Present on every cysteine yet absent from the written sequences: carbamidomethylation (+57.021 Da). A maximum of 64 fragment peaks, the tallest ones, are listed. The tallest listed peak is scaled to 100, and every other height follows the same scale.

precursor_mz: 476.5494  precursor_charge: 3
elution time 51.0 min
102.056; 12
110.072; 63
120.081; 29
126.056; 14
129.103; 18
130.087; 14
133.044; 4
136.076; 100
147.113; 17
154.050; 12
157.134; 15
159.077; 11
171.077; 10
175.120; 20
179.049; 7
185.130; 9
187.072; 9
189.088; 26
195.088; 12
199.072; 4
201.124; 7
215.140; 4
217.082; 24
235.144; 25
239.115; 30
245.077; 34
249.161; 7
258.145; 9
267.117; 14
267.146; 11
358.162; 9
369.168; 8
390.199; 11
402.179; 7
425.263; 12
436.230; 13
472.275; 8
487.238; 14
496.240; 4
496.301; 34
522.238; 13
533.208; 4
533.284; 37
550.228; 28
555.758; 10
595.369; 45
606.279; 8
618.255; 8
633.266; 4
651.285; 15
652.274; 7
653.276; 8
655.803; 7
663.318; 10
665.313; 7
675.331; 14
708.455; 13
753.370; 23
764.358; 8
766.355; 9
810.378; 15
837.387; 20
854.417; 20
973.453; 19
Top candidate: SETHYFLCNEK
P(correct): 0.99
Chemical formula: C62H90N16O21S
Calculated mass: 1426.6187 Da
Precursor error: +5.4 ppm
Share of listed intensity explained: 42%
Bond coverage: 8 of 10
Protein: Complement component C1q receptor (Cd93, O89103)
Protein positions: 230-240
Species: Mus musculus
Residues the ladder does not order: S1-E2, N9-E10
Identified fragments:
102.056; 12 = Imm-E
110.072; 63 = Imm-H
120.081; 29 = Imm-F
126.056; 14 = ?
129.103; 18 = y1-H2O
130.087; 14 = y1-NH3
133.044; 4 = Imm-C(cam)
136.076; 100 = Imm-Y
147.113; 17 = y1
154.050; 12 = ?
157.134; 15 = ?
159.077; 11 = ?
171.077; 10 = ?
175.120; 20 = ?
179.049; 7 = ?
185.130; 9 = ?
187.072; 9 = ?
189.088; 26 = a2
195.088; 12 = ?
199.072; 4 = b2-H2O
201.124; 7 = ?
215.140; 4 = ?
217.082; 24 = b2
235.144; 25 = ?
239.115; 30 = ?
245.077; 34 = ?
249.161; 7 = ?
258.145; 9 = y2-H2O
267.117; 14 = ?
267.146; 11 = ?
358.162; 9 = ?
369.168; 8 = ?
390.199; 11 = y3
402.179; 7 = internal-THY
425.263; 12 = ?
436.230; 13 = ?
472.275; 8 = ?
487.238; 14 = ?
496.240; 4 = ?
496.301; 34 = ?
522.238; 13 = ?
533.208; 4 = y4-NH3
533.284; 37 = ?
550.228; 28 = y4
555.758; 10 = y8^2+
595.369; 45 = ?
606.279; 8 = y9^2+
618.255; 8 = b5
633.266; 4 = ?
651.285; 15 = ?
652.274; 7 = ?
653.276; 8 = ?
655.803; 7 = ?
663.318; 10 = y5
665.313; 7 = ?
675.331; 14 = ?
708.455; 13 = ?
753.370; 23 = ?
764.358; 8 = ?
766.355; 9 = ?
810.378; 15 = y6
837.387; 20 = ?
854.417; 20 = ?
973.453; 19 = y7

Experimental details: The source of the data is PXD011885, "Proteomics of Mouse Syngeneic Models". Species sampled: Mus musculus. Sample conditions: strain: EL4; tumor type: T cell lymphoma; extract: membrane-enriched fraction. Protease used: trypsin. MS instrument: Q Exactive | fragmentation: HCD.